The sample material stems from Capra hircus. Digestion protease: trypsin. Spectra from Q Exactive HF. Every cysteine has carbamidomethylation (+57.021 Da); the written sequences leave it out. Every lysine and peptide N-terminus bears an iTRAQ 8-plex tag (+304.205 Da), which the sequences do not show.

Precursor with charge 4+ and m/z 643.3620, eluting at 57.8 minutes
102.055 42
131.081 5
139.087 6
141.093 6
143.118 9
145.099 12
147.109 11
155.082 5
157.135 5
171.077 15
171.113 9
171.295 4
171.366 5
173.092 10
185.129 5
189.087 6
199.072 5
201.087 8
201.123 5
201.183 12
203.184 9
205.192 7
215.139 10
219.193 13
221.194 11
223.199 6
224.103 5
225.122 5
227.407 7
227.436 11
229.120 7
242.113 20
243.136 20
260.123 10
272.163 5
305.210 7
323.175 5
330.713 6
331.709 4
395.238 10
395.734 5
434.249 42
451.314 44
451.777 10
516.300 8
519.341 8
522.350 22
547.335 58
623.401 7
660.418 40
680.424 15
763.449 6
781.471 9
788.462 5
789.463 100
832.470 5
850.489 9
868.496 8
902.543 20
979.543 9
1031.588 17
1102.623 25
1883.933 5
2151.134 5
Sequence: ELLELEALSTAVESTGTAK
Probability: 99%
Formula: C98[13C]14H192N26[15N]2O39; Calculated mass: 2569.4312 Da; Explained intensity: 70%; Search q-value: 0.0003; Source protein: Major vault protein (MVP, A0A452DVK6); Protein positions: 705-723; Precursor neutral mass: 2569.419 Da
Fragment matches:
| m/z | ion |
|---|---|
| 102.055 | Imm-E |
| 143.118 | int. AV-28 |
| 155.082 | int. TA-18 |
| 171.077 | int. ST-18 |
| 171.113 | int. AV |
| 173.092 | int. TA |
| 185.129 | int. AL |
| 189.087 | int. ST |
| 201.087 | int. EA |
| 201.123 | int. LS |
| 242.113 | int. STA-18 |
| 260.123 | int. STA |
| 305.210 | intact tag |
| 331.709 | y4-18^2+ |
| 434.249 | b1 |
| 451.314 | y1 |
| 519.341 | a2 |
| 522.350 | y2 |
| 547.335 | b2 |
| 623.401 | y3 |
| 660.418 | b3 |
| 680.424 | y4 |
| 763.449 | y5-18 |
| 781.471 | y5 |
| 789.463 | b4 |
| 850.489 | y6-18 |
| 868.496 | y6 |
| 902.543 | b5 |
| 979.543 | y7-18 |
| 1031.588 | b6 |
| 1102.623 | b7 |